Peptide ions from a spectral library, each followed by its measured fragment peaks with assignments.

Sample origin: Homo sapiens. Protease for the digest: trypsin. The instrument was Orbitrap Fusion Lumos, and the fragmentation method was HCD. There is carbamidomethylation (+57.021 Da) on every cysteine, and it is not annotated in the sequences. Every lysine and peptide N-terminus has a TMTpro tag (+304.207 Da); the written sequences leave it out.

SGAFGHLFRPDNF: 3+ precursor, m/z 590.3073
110.071|1.00 immonium H
110.074|0.04
120.081|0.63 immonium F
136.075|0.03
166.086|0.07 y1
167.092|0.12 internal-GH-CO
178.061|0.02
178.400|0.03
178.404|0.33
178.411|0.77
195.087|0.11 internal-GH
213.087|0.04 internal-PD
223.155|0.09 internal-HL-CO
230.170|0.06
251.150|0.06 internal-HL
263.103|0.03 y2-NH3
280.129|0.03 y2
287.150|0.07
304.176|0.05 internal-FR
305.214|0.07 cleaved tag
308.171|0.03 internal-GHL
323.225|0.06
327.130|0.04 internal-PDN
328.113|0.04
342.212|0.02
392.246|0.05 b1
404.284|0.04
408.729|0.03
417.233|0.22
417.260|0.04 internal-LFR
417.734|0.23
418.298|0.04
427.243|0.02
431.230|0.19 b6^2+
431.732|0.21 b6^2+ isotope
440.283|0.02
441.718|0.04
449.268|0.14 b2
449.730|0.03
451.320|0.12
474.277|0.02
474.306|0.03
487.772|0.03 b7^2+
488.273|0.05
491.314|0.08
492.209|0.11 y4
492.315|0.26
497.601|0.14
503.937|0.03
516.256|0.08 internal-FRPD
520.305|0.55 b3
523.264|0.04 y8^2+
523.766|0.09
535.615|0.04
535.945|0.11
536.278|0.14
541.620|0.04
545.381|0.02
563.392|0.10
573.375|0.10
584.972|0.04
593.341|0.03
604.399|0.08
625.811|0.03
629.340|0.09
630.343|0.10
631.283|0.06 y5-NH3
631.345|0.10
632.287|0.08
639.378|0.06 a4
648.310|0.13 y5
667.373|0.22 b4
696.401|0.03 a5
724.395|0.84 b5
726.354|0.03
733.859|0.03
744.370|0.06
745.899|0.07
761.394|0.04
762.397|0.05
767.403|0.03
795.378|0.43 y6
796.381|0.51
800.517|0.03
802.917|0.06
803.418|0.12
804.891|0.03
806.896|0.04
823.419|0.05
891.442|0.03 y7-NH3
908.462|0.38 y7
909.465|0.64
956.470|0.02
1045.520|0.06 y8
1046.522|0.13
1102.543|0.06 y9
1103.545|0.22
1250.612|0.10
1378.673|0.06
1447.710|0.02
Chance of being right: 99%

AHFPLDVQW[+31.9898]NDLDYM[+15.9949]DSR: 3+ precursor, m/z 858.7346
110.071|0.12 immonium H
120.081|0.27 immonium F
174.055|0.04
175.119|0.09 y1
178.406|0.82
178.412|0.31
183.149|0.15 internal-PL-CO
211.144|0.08 internal-PL
230.170|0.11
233.180|0.05
243.162|0.09
257.159|0.32 b2^2+
262.151|0.57 y2
305.214|0.10 cleaved tag
316.696|0.07
323.225|0.11
326.171|0.57 internal-PLD
330.693|0.38 b3^2+
348.257|0.06 a1
376.252|0.38 b1
377.178|0.07 y3
379.220|0.15 b4^2+
397.245|0.07
406.262|0.05
421.764|0.08
425.240|0.07 internal-PLDV
435.762|0.13 b5^2+
451.320|0.20
460.216|0.04 y4-CH4SO
473.239|0.07 internal-FPLD
485.316|0.15 a2
493.275|0.89 b6^2+
513.311|1.00 b2
524.213|0.05 y4
528.813|0.05
529.313|0.05
542.810|0.09 b7^2+
548.373|0.10
550.389|0.10
551.323|0.04
553.298|0.05 internal-PLDVQ
559.179|0.04
606.379|0.07
606.839|0.08 b8^2+
623.278|0.24 y5-CH4SO
627.838|0.09
632.384|0.34 a3
660.379|0.86 b3
684.862|0.05
687.276|0.17 y5
738.305|0.13 y6-CH4SO
753.447|0.10
779.459|0.06
802.304|0.11 y6
827.444|0.25
830.911|0.06
843.235|0.04
850.483|0.05
851.389|0.18 y7-CH4SO
889.399|0.04
915.386|0.13 y7
965.539|0.09
966.415|0.10 y8-CH4SO
985.542|0.18 b6
1012.542|0.06
1030.415|0.09 y8
1080.459|0.18 y9-CH4SO
1084.612|0.07 b7
1112.604|0.10
1144.457|0.11 y9
1168.594|0.13
1267.663|0.06
1281.503|0.15
1282.505|0.15
1298.529|0.11 y10-CH4SO
1299.529|0.12 y10-CH4SO isotope
1312.721|0.05
1345.503|0.08 y10-NH3
1362.525|0.10 y10
1408.577|0.05
1409.561|0.14
1426.585|0.12 y11-CH4SO
1427.588|0.15 y11-CH4SO isotope
1473.558|0.04 y11-NH3
1474.561|0.05 y11-NH3 isotope
1490.588|0.06 y11
1491.590|0.09 y11 isotope
1525.656|0.06 y12-CH4SO
1526.659|0.09 y12-CH4SO isotope
1555.847|0.07
1556.837|0.13
1557.835|0.16
1560.848|0.06
1561.854|0.11
1562.857|0.12
1640.676|0.08 y13-CH4SO
1641.684|0.10 y13-CH4SO isotope
1705.682|0.05
1821.733|0.05
1851.815|0.06
Chance of being right: 90%

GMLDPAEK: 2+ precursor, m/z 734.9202
110.071|0.15
136.076|0.04
154.159|0.03
156.077|0.03
157.169|0.03
173.150|0.03
175.119|0.08
178.407|0.76
178.414|0.03
179.170|0.03
199.788|0.02
230.170|0.24
232.177|0.05
233.180|0.10
244.129|0.04
248.194|0.02
298.140|0.02 internal-PAE
305.215|0.17 cleaved tag
323.226|0.08
362.236|0.10 b1
388.288|0.07
418.299|0.02
422.736|0.05
437.251|0.10
444.245|0.02
451.321|0.30 y1
458.211|0.02
465.283|0.03 a2
493.277|0.18 b2
503.315|0.02
539.315|0.03
552.278|0.07
558.833|0.03
562.352|0.03 y2-H2O
578.366|0.03 a3
579.376|0.05
580.364|0.12 y2
587.317|0.05
588.320|0.05
592.330|0.05
593.335|0.07
606.362|0.13 b3
616.401|0.03
625.384|0.03
649.402|0.02
651.401|0.04 y3
681.881|0.03
683.881|0.03
707.406|0.11
721.389|0.88 b4
726.420|0.04
730.443|0.02 y4-H2O
731.446|0.03
732.396|0.02
748.398|0.02
748.453|0.94 y4
749.457|1.00
758.371|0.02
788.426|0.04
862.479|0.02
863.480|0.11 y5
883.961|0.02
884.462|0.03
889.477|0.06 b6
890.480|0.06 b6 isotope
929.746|0.03
976.562|0.02 y6
977.565|0.06
988.003|0.02
988.526|0.02
1013.510|0.02
1016.011|0.02
1018.521|0.04 b7
1019.523|0.14
1021.517|0.02
1022.012|0.06
1023.518|0.06
1036.534|0.02
1037.538|0.03
1087.506|0.07
1088.507|0.08
1105.507|0.02
1108.606|0.03
1165.628|0.06
1176.553|0.02
1237.662|0.03
1239.669|0.03
1240.674|0.09
1247.591|0.03
1284.676|0.03
1286.714|0.02
1290.687|0.02
1291.683|0.04
1293.689|0.02
1296.702|0.03
1307.706|0.15
1308.701|0.43
1312.710|0.31
1313.711|0.35
1314.717|0.46
Chance of being right: 99%

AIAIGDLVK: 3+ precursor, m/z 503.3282
157.133|0.02 internal-IA-CO
171.113|0.01 internal-IG
178.403|0.01
178.409|0.29
185.128|0.01 internal-IA
185.165|0.03
201.123|0.05 internal-DL-CO
229.118|0.02 internal-DL
230.170|0.06
233.180|0.02
240.134|0.02
245.128|0.01
275.698|0.03 y2^2+
280.690|0.03
286.140|0.14 internal-IGD
305.214|0.04 cleaved tag
337.232|0.03
339.203|0.02
348.257|0.02 a1
357.177|0.02 internal-AIGD
365.743|0.03
376.252|0.14 b1
388.288|0.02
434.293|0.01 y1-NH3
450.318|0.04
451.320|0.95 y1
461.304|0.01
461.341|0.01 a2
488.333|0.01
489.336|0.29 b2
532.378|0.03 a3
549.386|0.02
550.389|0.60 y2
559.371|0.03
560.373|1.00 b3
645.462|0.02 y3-H2O
663.473|0.05 y3
673.457|0.14 b4
730.478|0.06 b5
778.499|0.03 y4
835.521|0.06 y5
844.502|0.03
845.505|0.79 b6
930.595|0.01 y6-H2O
958.589|0.06 b7
Chance of being right: 99%